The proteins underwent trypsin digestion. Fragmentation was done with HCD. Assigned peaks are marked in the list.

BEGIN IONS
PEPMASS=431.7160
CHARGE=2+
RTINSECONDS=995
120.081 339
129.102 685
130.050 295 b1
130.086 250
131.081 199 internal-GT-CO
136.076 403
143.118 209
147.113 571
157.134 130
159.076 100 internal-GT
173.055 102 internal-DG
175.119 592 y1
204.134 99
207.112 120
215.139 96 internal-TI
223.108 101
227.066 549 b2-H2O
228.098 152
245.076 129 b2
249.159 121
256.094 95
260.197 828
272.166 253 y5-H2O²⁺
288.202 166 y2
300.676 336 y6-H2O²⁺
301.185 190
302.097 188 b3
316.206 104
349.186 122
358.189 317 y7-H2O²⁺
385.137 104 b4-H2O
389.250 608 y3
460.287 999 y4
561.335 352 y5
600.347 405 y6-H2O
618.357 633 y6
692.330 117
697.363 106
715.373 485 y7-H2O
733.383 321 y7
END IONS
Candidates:
1) (+42.01)-SDGTATIR: 0.99
Precursor error: -2.0 ppm
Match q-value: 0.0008
Order not shown by the fragments: none